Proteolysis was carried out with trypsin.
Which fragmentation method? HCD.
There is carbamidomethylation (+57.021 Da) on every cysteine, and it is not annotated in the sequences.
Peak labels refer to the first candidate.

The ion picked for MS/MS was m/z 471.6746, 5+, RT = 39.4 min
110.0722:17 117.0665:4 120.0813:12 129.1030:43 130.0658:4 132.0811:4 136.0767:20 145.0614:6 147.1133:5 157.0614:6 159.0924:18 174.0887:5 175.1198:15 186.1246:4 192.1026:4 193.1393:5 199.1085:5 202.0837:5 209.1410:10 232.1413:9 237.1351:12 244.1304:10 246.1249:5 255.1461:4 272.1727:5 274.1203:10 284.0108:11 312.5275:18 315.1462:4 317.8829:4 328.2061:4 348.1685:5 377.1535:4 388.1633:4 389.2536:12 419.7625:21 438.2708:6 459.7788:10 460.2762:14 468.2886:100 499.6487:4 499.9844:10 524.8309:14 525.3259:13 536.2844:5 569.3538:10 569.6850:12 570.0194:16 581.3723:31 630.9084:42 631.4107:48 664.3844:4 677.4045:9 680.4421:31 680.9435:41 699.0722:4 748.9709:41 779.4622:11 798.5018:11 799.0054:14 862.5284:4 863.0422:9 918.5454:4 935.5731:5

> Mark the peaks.
175.1198 is y1 | 232.1413 is y2 | 419.7625 is y7++ | 935.5731 is y8 | 468.2886 is y8++ | 312.5275 is y8+++ | 524.8309 is y9++ | 581.3723 is y10++ | 630.9084 is y11++ | 680.4421 is y12++ | 748.9709 is y13++ | 499.6487 is y13+++ | 798.5018 is y14++ | 862.5284 is y15++ | 145.0614 is b2 | 244.1304 is b3 | 918.5454 is y8-NH3 | 459.7788 is y8-NH3++ | 117.0665 is a2 | 174.0887 is int(NS-CO) | 186.1246 is int(GK) | 202.0837 is int(NS) | 209.1410 is int(VH-CO) | 237.1351 is int(VH) | 246.1249 is int(SW-CO) | 274.1203 is int(SW) | 315.1462 is int(WQ) | 388.1633 is int(NSW) | 110.0722 is imm H | 159.0924 is imm W | 631.4107 is y11++ isotope | 680.9435 is y12++ isotope | 799.0054 is y14++ isotope

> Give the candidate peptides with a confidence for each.
SGVNSWQVHVVLLPGKKHRGR, probability 99%

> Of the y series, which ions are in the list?
y1, y2, y7, y8, y9, y10, y11, y12, y13, y14 and y15.